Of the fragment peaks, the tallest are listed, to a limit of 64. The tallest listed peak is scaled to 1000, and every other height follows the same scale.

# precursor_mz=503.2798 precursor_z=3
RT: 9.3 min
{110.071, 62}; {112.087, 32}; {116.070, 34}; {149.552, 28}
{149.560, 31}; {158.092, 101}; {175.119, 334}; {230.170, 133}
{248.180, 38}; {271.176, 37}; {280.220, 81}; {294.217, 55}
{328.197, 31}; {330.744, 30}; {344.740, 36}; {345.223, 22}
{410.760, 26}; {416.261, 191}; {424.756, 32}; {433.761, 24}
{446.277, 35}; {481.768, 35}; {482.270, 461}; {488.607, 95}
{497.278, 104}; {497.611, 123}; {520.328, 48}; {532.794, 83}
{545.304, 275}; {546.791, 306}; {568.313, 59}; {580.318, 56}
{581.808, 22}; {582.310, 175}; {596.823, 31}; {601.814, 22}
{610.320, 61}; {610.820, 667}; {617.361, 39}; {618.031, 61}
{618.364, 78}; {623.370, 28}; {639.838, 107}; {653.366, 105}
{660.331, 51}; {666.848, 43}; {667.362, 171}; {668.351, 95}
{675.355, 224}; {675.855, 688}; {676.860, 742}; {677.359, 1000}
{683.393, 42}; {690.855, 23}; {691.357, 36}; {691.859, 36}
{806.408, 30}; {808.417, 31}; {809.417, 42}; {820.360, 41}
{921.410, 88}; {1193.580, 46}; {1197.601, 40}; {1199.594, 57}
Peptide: (tmt)-K(tmt)TC(cam)DEAGLR
Confidence: high
Next best: nothing close
Modifications: a TMT 6/10/11-plex tag on the N-terminus, a TMT 6/10/11-plex tag on K1 and carbamidomethylation on C3; Chemical formula: C57[13C]8H112N16[15N]2O20S; Precursor error: -3.6 ppm; Bond coverage: 8 of 8; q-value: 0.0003; From protein: Adenosine kinase (CTHT_0023100, G0S4P9); Location: 99-107; Order not fixed by the main ion series: none
Explained peaks: 175.119 y(1) +R | 345.223 y(3) +GL | 416.261 y(4) +A | 545.304 y(5) +E | 660.331 y(6) +D | 820.360 y(7) +C(cam) | 921.410 y(8) +T | 294.217 b(1)++ +(tmt)-K(tmt) | 344.740 b(2)++ +T | 424.756 b(3)++ +C(cam) | 482.270 b(4)++ +D | 546.791 b(5)++ +E | 582.310 b(6)++ +A | 610.820 b(7)++ +G | 667.362 b(8)++ +L | 158.092 y(1)-NH3 | 271.176 y(2)-NH3 | 328.197 y(3)-NH3 | 601.814 b(7)-H2O++ | 497.278 parent-H2O+++ | 112.087 R-NH3 immonium | 230.170 intact tag | 497.611 parent-H2O+++ iso1

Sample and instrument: Biological source: Thermochaetoides thermophila. Sample conditions: strain: CGMCC 3.17990; material: mycelium; medium: CCM medium; time: 3 days growth; temperature: 30, 50 and 55 °C mixed in one TMT set; fraction: 17. Digestion was done with trypsin. Instrument: Q Exactive Plus; fragmentation: HCD.